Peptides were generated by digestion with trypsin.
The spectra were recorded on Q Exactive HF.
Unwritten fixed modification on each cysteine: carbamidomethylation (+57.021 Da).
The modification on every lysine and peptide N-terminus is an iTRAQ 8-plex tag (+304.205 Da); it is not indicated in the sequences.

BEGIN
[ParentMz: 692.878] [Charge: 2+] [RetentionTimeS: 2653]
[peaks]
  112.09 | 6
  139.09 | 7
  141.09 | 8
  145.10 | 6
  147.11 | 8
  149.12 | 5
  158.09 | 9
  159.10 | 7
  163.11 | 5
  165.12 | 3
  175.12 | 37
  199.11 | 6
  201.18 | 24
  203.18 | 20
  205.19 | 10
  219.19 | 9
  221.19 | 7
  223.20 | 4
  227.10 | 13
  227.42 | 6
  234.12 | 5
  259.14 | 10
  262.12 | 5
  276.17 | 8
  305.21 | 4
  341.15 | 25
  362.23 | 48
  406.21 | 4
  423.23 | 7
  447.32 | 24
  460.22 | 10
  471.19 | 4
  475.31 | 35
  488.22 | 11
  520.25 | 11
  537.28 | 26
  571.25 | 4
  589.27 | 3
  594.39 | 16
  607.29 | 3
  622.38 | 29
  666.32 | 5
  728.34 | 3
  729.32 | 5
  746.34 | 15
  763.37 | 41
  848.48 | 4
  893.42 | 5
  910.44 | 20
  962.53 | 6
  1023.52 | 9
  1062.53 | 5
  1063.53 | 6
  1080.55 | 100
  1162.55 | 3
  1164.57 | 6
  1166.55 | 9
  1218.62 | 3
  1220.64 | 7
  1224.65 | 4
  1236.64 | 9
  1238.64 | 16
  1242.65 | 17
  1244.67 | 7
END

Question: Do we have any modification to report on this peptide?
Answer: No reportable modification.

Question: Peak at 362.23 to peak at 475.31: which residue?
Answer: The spacing of 113.08 matches leucine or isoleucine (L/I), whose residue mass is 113.08.

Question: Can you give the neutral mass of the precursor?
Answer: The expression (m/z − 1.00728) × 2 evaluates to 1383.741 Da.

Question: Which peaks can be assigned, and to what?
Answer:
* 112.09 = imm. R-17
* 158.09 = y1-17
* 175.12 = y1
* 199.11 = internal PE-28
* 227.10 = internal PE
* 234.12 = internal NF-28
* 259.14 = y2-17
* 262.12 = internal NF
* 276.17 = y2
* 341.15 = internal PEN
* 362.23 = b1
* 406.21 = y3-17
* 423.23 = y3
* 447.32 = a2
* 475.31 = b2
* 488.22 = internal FPEN
* 520.25 = y4-17
* 537.28 = y4
* 589.27 = internal PENFT
* 594.39 = a3
* 622.38 = b3
* 666.32 = y5
* 746.34 = y6-17
* 763.37 = y6
* 848.48 = b5
* 893.42 = y7-17
* 910.44 = y7
* 962.53 = b6
* 1023.52 = y8

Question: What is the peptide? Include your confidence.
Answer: GLFPENFTR
Confidence: firm

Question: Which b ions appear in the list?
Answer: b1, b2, b3, b5 and b6.

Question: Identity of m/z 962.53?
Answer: The peak at m/z 962.53 is the ion b6, which here means the first 6 residues (GLFPEN), charge 1+.